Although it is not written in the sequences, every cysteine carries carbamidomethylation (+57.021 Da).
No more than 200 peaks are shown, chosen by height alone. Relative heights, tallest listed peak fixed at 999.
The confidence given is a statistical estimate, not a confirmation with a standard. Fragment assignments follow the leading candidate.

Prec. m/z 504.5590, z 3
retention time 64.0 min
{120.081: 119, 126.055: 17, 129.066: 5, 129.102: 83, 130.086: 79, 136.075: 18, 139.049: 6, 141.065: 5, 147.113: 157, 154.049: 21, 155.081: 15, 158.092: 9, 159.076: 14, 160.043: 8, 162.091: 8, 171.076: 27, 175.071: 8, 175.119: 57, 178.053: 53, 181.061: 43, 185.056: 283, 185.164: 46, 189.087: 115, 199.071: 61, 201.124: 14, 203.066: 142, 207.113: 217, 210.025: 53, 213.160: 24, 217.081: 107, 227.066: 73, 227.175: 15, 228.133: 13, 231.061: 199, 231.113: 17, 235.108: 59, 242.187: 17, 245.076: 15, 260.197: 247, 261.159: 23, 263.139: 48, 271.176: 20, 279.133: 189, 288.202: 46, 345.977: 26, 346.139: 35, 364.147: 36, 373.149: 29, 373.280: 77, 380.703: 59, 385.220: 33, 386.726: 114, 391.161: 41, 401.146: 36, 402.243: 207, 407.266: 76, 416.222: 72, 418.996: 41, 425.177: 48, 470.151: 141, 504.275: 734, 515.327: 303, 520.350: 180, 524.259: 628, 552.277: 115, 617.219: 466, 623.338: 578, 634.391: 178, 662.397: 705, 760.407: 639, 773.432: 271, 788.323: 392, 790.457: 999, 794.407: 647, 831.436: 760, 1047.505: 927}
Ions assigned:
1047.505 y9
831.436 y7
524.259 y9 2+
623.338 y5
260.197 y2
207.113 int. SF-CO
231.061 b2
147.113 y1
203.066 a2
120.081 imm(F)
189.087 int. SE-CO
217.081 int. SE
129.102 y1-H2O
130.086 y1-NH3
407.266 y3
416.222 y7 2+
199.071 int. SE-H2O
235.108 int. SF
380.703 y6 2+
425.177 int. SEAH
364.147 int. FSE
346.139 int. FSE-H2O
261.159 int. FL
242.187 y2-H2O
Candidate sequences:
- DDSFSEAHSEFLK | secure, 99%
PTMs: none | Molecular formula: C66H94N16O25 | Backbone bonds with an ion: 8 of 12 | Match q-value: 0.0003 | Observed mass: 1510.655 Da | Peptide ends: one end was not made by the enzyme

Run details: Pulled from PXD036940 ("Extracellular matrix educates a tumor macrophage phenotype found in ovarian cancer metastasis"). Sample: Homo sapiens. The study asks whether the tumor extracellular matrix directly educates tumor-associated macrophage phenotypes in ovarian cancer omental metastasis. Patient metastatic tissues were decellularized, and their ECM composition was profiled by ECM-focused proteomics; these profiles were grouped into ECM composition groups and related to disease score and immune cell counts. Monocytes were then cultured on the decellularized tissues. Protein digestion was performed with trypsin. The instrument in this experiment was Q Exactive.